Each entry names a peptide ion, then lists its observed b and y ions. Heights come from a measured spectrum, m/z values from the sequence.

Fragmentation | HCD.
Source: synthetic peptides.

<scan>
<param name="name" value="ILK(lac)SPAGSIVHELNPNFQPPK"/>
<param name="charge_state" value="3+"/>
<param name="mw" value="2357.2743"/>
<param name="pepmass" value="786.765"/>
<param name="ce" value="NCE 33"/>
<masses>147.113 227.175 244.166 341.218 427.292 469.277 514.324 616.345 660.838 710.373 730.388 766.915 826.467 827.441 838.941 874.460 922.986 941.484 966.502 1054.568 1058.065 1066.560 1183.611 1320.670 1419.738 1532.822 1676.875</masses>
<heights>0.05 0.11 0.21 1.00 0.22 0.02 0.04 0.02 0.04 0.05 0.01 0.01 0.01 0.18 0.04 0.03 0.20 0.08 0.13 0.07 0.02 0.07 0.08 0.16 0.08 0.01 0.01</heights>
<ann>"y(1)" "b(2)" "y(2)" "y(3)" "b(3)" "y(4)" "b(4)" "y(5)" "y(11)++" "y(12)++" "y(6)" "y(13)++" "b(8)" "y(7)" "y(15)++" "y(16)++" "y(17)++" "y(8)" "y(18)++" "y(9)" "b(19)++" "y(19)++" "y(10)" "y(11)" "y(12)" "y(13)" "y(15)"</ann>
</scan>

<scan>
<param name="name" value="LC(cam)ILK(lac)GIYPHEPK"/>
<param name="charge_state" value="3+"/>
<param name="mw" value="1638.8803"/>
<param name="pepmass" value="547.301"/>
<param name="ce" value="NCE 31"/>
<masses>147.113 244.166 255.637 274.122 304.164 373.208 379.217 385.695 442.237 470.748 500.290 510.267 565.818 570.806 607.320 627.348 683.890 700.406 757.428 770.383 883.467 940.489 1033.575 1140.605 1253.689</masses>
<heights>0.37 0.78 0.08 0.08 0.17 0.20 0.05 0.09 0.01 0.13 0.02 0.30 0.03 0.40 1.00 0.16 0.06 0.01 0.06 0.53 0.11 0.86 0.01 0.23 0.04</heights>
<ann>"y(1)" "y(2)" "y(4)++" "b(2)" "y(5)++" "y(3)" "b(6)++" "y(6)++" "y(7)++" "y(8)++" "b(4)" "y(4)" "b(9)++" "y(9)++" "y(5)" "y(10)++" "y(11)++" "b(5)" "b(6)" "y(6)" "y(7)" "y(8)" "b(8)" "y(9)" "y(10)"</ann>
</scan>

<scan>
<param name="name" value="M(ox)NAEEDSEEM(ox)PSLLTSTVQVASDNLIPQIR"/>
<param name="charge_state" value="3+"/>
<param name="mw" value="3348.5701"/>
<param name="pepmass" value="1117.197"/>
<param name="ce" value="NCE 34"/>
<masses>175.119 262.086 288.203 333.123 513.314 706.235 853.525 1055.584 1126.621 1198.387 1353.749</masses>
<heights>0.25 0.08 0.08 0.08 1.00 0.06 0.11 0.07 0.20 0.07 0.07</heights>
<ann>"y(1)" "b(2)" "y(2)" "b(3)" "y(4)" "b(6)" "y(7)" "y(9)" "y(10)" "b(10)" "y(12)"</ann>
</scan>

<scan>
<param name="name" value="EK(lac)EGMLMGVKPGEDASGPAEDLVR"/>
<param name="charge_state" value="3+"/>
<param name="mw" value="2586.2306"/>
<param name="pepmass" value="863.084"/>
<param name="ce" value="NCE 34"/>
<masses>175.119 274.187 330.166 387.271 400.219 459.209 472.246 502.298 516.230 631.341 702.378 706.836 760.355 770.884 799.431 848.929 856.452 914.449 943.484 970.991 1014.521 1036.511 1065.022 1129.543 1129.548 1258.591 1315.612 1412.665 1540.760 1696.850</masses>
<heights>0.26 0.02 0.21 0.15 0.08 0.06 0.05 0.05 0.05 0.06 0.10 0.12 0.03 0.25 0.16 0.12 0.20 0.17 0.24 0.11 0.26 0.05 0.10 0.29 0.29 0.04 0.13 1.00 0.10 0.05</heights>
<ann>"y(1)" "y(2)" "b(2)" "y(3)" "y(7)++" "b(3)" "y(9)++" "y(4)" "b(4)" "y(5)" "y(6)" "y(14)++" "b(6)" "y(15)++" "y(7)" "y(17)++" "y(8)" "y(18)++" "y(9)" "y(19)++" "y(10)" "y(20)++" "y(21)++" "y(22)++" "y(11)" "y(12)" "y(13)" "y(14)" "y(15)" "y(17)"</ann>
</scan>

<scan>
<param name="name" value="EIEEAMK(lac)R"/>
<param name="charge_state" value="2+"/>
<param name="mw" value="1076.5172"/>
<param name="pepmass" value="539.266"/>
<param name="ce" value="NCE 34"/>
<masses>175.119 243.134 289.160 372.177 375.235 418.203 501.219 506.276 577.313 706.355 835.398 948.482</masses>
<heights>0.27 0.23 0.05 0.03 0.28 0.01 0.01 0.44 0.67 0.63 1.00 0.02</heights>
<ann>"y(1)" "b(2)" "y(4)++" "b(3)" "y(2)" "y(6)++" "b(4)" "y(3)" "y(4)" "y(5)" "y(6)" "y(7)"</ann>
</scan>

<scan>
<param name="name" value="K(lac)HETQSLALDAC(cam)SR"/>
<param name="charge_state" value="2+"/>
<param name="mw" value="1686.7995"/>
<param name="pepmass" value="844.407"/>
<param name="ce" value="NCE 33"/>
<masses>175.119 262.151 338.182 467.225 496.745 568.273 696.331 792.367 896.447 967.484 1195.595 1266.632</masses>
<heights>0.27 0.05 1.00 0.31 0.08 0.08 0.07 0.07 0.07 0.06 0.08 0.04</heights>
<ann>"y(1)" "y(2)" "b(2)" "b(3)" "y(9)++" "b(4)" "b(5)" "y(7)" "b(7)" "b(8)" "b(10)" "b(11)"</ann>
</scan>

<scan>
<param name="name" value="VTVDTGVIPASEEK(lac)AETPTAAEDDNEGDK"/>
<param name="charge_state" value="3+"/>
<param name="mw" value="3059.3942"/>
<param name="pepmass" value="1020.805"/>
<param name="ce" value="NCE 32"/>
<masses>147.113 201.123 262.140 319.161 339.140 415.219 448.204 516.266 562.247 573.288 631.263 672.356 677.274 746.308 781.826 785.440 792.301 921.343 992.380 1010.927 1063.417 1138.488 1164.465 1169.605 1195.030 1261.518 1298.647 1362.566 1491.608 1562.645 1698.843</masses>
<heights>0.07 0.11 0.05 0.17 0.01 0.11 0.01 0.02 0.08 0.16 0.41 0.39 0.14 0.02 0.04 0.10 0.14 0.30 0.23 0.07 0.14 0.36 0.02 0.04 0.08 1.00 0.05 0.23 0.03 0.09 0.02</heights>
<ann>"y(1)" "b(2)" "y(2)" "y(3)" "y(6)++" "b(4)" "y(4)" "b(5)" "y(5)" "b(6)" "y(12)++" "b(7)" "y(6)" "y(14)++" "y(15)++" "b(8)" "y(7)" "y(8)" "y(9)" "y(18)++" "y(10)" "y(21)++" "y(11)" "b(12)" "y(22)++" "y(12)" "b(13)" "y(13)" "y(14)" "y(15)" "b(16)"</ann>
</scan>

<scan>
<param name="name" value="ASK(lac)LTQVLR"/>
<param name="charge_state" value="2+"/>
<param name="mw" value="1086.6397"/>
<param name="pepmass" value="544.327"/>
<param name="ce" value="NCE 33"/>
<masses>159.076 175.119 288.203 359.193 387.271 465.293 472.277 508.809 515.330 573.324 616.378 701.383 729.462 800.451 913.535 929.578 1016.610</masses>
<heights>0.05 0.14 0.11 0.15 0.10 0.05 0.02 0.02 0.18 0.01 0.96 0.01 1.00 0.01 0.01 0.23 0.03</heights>
<ann>"b(2)" "y(1)" "y(2)" "b(3)" "y(3)" "y(7)++" "b(4)" "y(8)++" "y(4)" "b(5)" "y(5)" "b(6)" "y(6)" "b(7)" "b(8)" "y(7)" "y(8)"</ann>
</scan>

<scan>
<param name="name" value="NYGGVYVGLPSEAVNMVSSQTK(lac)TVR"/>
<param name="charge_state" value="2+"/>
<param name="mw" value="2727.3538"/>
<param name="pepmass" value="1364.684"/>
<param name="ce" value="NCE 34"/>
<masses>175.119 274.187 278.114 335.135 375.235 392.156 491.225 575.351 654.288 676.399 753.357 804.457 810.378 891.489 923.462 978.521 1077.590 1208.630 1322.673 1421.742 1492.779 1621.821 1708.853 1805.906 1918.990 1976.012</masses>
<heights>0.16 0.03 0.27 0.06 0.08 0.26 0.12 0.05 0.06 0.10 0.06 0.08 0.04 0.09 0.03 0.33 0.20 0.09 0.35 0.12 0.15 0.05 0.09 1.00 0.05 0.31</heights>
<ann>"y(1)" "y(2)" "b(2)" "b(3)" "y(3)" "b(4)" "b(5)" "y(4)" "b(6)" "y(5)" "b(7)" "y(6)" "b(8)" "y(7)" "b(9)" "y(8)" "y(9)" "y(10)" "y(11)" "y(12)" "y(13)" "y(14)" "y(15)" "y(16)" "y(17)" "y(18)"</ann>
</scan>

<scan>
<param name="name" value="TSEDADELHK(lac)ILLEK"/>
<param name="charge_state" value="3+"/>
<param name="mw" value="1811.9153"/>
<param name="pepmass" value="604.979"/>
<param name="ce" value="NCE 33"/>
<masses>147.113 189.087 276.155 389.239 476.795 502.324 533.337 597.858 615.408 655.372 690.890 748.404 812.925 815.524 856.441 952.583 1065.667 1194.709 1309.736 1495.800</masses>
<heights>1.00 0.81 0.64 0.50 0.32 0.36 0.17 0.12 0.29 0.20 0.45 0.77 0.33 0.54 0.32 0.60 0.20 0.08 0.13 0.06</heights>
<ann>"y(1)" "b(2)" "y(2)" "y(3)" "y(7)++" "y(4)" "y(8)++" "y(9)++" "y(5)" "y(10)++" "y(11)++" "y(12)++" "y(13)++" "y(6)" "y(14)++" "y(7)" "y(8)" "y(9)" "y(10)" "y(12)"</ann>
</scan>

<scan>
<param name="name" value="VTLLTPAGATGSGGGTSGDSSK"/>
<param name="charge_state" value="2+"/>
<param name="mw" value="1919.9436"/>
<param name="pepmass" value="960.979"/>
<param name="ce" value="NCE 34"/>
<masses>147.113 201.123 314.207 321.177 427.292 436.204 493.225 528.339 580.257 681.305 697.313 738.326 795.348 852.369 939.401 996.423 1097.471 1168.508 1225.529 1296.566 1393.619 1494.667</masses>
<heights>0.04 0.18 0.25 0.12 0.07 0.04 0.10 0.06 0.08 0.08 0.19 0.10 0.12 0.21 0.13 0.27 0.29 0.08 0.33 0.18 1.00 0.12</heights>
<ann>"y(1)" "b(2)" "b(3)" "y(3)" "b(4)" "y(4)" "y(5)" "b(5)" "y(6)" "y(7)" "y(17)++" "y(8)" "y(9)" "y(10)" "y(11)" "y(12)" "y(13)" "y(14)" "y(15)" "y(16)" "y(17)" "y(18)"</ann>
</scan>